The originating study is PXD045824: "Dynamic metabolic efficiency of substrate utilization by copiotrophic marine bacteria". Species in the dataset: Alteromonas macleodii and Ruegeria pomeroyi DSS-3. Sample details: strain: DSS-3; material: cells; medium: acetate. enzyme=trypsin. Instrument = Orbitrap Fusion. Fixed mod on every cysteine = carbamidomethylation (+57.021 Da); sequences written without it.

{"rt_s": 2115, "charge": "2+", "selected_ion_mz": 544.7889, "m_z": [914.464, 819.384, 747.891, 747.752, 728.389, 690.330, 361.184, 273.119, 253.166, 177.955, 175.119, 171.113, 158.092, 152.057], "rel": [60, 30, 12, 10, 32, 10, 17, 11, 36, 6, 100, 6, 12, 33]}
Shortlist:
1) LREVTEADR | 0.99
Mods: none; Formula: C44H77N15O17; Mass error: +1.0 ppm; Matched intensity: 82%; From protein: Chromosome partition protein Smc (smc, Q5LNH7); Measured neutral mass: 1087.563 Da; Residues whose order the peaks leave open: L1-R2, V4-E6, A7-D8
Annotation:
* 158.092 = y1-NH3
* 175.119 = y1
* 253.166 = b2-NH3
* 273.119 = y2-NH3
* 361.184 = y3
* 690.330 = y6
* 728.389 = b6
* 819.384 = y7
* 914.464 = b8